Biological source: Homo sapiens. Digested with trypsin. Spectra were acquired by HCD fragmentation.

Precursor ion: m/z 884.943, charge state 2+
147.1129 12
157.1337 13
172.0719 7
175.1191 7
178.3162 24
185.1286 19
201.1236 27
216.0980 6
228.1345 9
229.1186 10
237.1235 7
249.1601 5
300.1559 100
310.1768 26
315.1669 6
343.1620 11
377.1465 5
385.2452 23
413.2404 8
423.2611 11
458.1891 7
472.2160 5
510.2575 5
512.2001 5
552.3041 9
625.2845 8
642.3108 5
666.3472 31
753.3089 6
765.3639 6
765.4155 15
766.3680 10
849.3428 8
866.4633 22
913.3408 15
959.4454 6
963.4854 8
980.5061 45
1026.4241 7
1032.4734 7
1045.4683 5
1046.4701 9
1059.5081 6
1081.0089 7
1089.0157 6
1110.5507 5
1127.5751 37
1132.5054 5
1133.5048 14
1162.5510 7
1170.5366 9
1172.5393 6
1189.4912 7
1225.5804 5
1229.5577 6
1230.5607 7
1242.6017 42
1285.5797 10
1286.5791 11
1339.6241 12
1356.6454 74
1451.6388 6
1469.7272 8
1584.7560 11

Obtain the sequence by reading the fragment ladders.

The precursor at m/z 884.943 with charge 2+ has a neutral mass of 1767.871 Da.

From the C-terminus, the y series, with water plus one proton (19.018) as its origin:
y1 147.1129: +128.0951 = K
y2 310.1768: +163.0639 = Y
y3 423.2611: +113.0843 = L/I
y4 552.3041: +129.0430 = E
y5 666.3472: +114.0431 = N
y6 765.4155: +99.0683 = V
y7 866.4633: +101.0478 = T
y8 980.5061: +114.0428 = N
y9 1127.5751: +147.0690 = F
y10 1242.6017: +115.0266 = D
y11 1356.6454: +114.0437 = N
y12 1469.7272: +113.0818 = L/I
y13 1584.7560: +115.0288 = D
From the last y ion to the whole peptide (MH+): 184.12 = a gap consistent with A + L/I

With a proton (1.007) as the starting point, the b ladder from the N-terminus reads:
b2 185.1286: +184.1213 = a gap consistent with A + L/I
b3 300.1559: +115.0273 = D
b4 413.2404: +113.0845 = L/I
b6 642.3108: +229.0704 = a gap consistent with D + N

Together the steps give [184.1213 Da]DLNDFNTVNELYK, with each open stretch written as its mass. L is written for L/I.

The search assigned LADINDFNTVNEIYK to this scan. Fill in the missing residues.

LA weighs 184.121, for the gap of 184.1213.
Calculated mass 1767.868 Da; observed 1767.871 Da.

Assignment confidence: confident
Peaks accounted for:
147.1129  y1
157.1337  a2
185.1286  b2
201.1236  internal-TV
216.0980  internal-NT
228.1345  internal-IN
229.1186  internal-DI
300.1559  b3
310.1768  y2
315.1669  internal-NTV
343.1620  internal-DIN
377.1465  internal-NDF
385.2452  a4
413.2404  b4
423.2611  y3
458.1891  internal-DIND
510.2575  b5-NH3
552.3041  y4
625.2845  b6-NH3
642.3108  b6
666.3472  y5
765.4155  y6
866.4633  y7
963.4854  y8-NH3
980.5061  y8
1110.5507  y9-NH3
1127.5751  y9
1225.5804  y10-NH3
1242.6017  y10
1339.6241  y11-NH3
1356.6454  y11
1469.7272  y12
1584.7560  y13